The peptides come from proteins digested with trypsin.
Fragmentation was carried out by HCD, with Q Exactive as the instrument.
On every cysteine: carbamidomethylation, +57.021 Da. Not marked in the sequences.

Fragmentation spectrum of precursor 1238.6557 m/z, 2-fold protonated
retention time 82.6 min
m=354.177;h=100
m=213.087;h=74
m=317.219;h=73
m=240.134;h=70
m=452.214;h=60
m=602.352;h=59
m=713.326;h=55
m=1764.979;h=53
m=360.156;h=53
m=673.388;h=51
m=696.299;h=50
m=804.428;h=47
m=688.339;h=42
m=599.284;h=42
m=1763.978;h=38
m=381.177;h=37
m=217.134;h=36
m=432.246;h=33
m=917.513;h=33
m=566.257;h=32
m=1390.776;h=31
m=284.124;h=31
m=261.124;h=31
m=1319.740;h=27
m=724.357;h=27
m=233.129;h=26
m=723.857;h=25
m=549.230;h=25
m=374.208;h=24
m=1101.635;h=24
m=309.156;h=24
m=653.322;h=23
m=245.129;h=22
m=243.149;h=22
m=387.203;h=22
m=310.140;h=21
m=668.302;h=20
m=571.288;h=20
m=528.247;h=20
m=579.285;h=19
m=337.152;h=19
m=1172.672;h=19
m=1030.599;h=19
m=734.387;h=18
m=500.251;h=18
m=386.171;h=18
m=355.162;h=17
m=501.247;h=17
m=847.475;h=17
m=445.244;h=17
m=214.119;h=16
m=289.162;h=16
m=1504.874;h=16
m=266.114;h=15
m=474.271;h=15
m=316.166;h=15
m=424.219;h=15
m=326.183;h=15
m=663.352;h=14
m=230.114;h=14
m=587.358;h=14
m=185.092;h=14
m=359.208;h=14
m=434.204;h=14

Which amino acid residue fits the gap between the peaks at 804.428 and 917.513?
The gap is 113.085, which matches leucine or isoleucine (L/I), residue mass 113.084.

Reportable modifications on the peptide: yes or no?
No.

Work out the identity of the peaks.
317.219: y3 +GIK
432.246: y4 +D
602.352: y6 +GL
673.388: y7 +A
804.428: y8 +M
917.513: y9 +L
1030.599: y10 +L
1101.635: y11 +A
1172.672: y12 +A
1319.740: y13 +F
1390.776: y14 +A
1763.978: y17 +PYL
245.129: b2 +FP
360.156: b3 +D
528.247: b5 +PA
599.284: b6 +A
713.326: b7 +N
696.299: b7-17
217.134: a2
500.251: a5
571.288: a6
240.134: internal-PAA
284.124: internal-DPA
310.140: internal-PDP
316.166: internal-LMA
354.177: internal-PAAN
355.162: internal-DPAA
374.208: internal-PYL
381.177: internal-PDPA
445.244: internal-PYLA
452.214: internal-PDPAA
566.257: internal-PDPAAN
663.352: internal-PYLAFA
1764.979: y17 13C

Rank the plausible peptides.
FPDPAANPYLAFAALLMAGLDGIK
Probability correct: 0.99

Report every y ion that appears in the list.
y3, y4, y6, y7, y8, y9, y10, y11, y12, y13, y14 and y17.

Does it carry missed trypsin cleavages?
Zero.

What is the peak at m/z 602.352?
The annotation at m/z 602.352 is y6, which stands for the last 6 residues (GLDGIK), charge 1+.